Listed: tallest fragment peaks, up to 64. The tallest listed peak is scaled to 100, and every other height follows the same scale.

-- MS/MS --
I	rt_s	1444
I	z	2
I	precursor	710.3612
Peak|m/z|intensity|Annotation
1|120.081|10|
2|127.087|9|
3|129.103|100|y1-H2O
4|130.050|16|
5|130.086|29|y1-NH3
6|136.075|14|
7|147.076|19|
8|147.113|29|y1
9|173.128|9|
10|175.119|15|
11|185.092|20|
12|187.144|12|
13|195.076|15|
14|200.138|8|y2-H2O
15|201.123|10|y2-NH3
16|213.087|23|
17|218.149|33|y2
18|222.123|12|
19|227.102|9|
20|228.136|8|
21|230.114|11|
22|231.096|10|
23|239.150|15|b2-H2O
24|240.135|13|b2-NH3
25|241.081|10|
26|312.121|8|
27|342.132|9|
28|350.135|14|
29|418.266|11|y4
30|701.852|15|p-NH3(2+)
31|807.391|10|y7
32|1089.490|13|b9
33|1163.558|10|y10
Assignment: KQEQVEMESLAK [near certain]
Theoretical neutral mass: 1418.7075 Da
Precursor error: +0.2 ppm
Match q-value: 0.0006
Source protein: MICOS complex subunit Mic60 (Immt, Q8CAQ8)
Precursor neutral mass: 1418.708 Da
Residues whose order the peaks leave open: K1-Q2, E3-V5, E6-E8

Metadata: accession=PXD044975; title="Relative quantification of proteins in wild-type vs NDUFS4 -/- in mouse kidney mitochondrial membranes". Organism(s): Mus musculus. The sample: material: kidney mitochondrial membranes; genotype: Ndufs4 knockout (-/-); health: Leigh syndrome model; time: age 4-5 weeks. For digestion, trypsin was used. Acquisition: HCD on Q Exactive HF.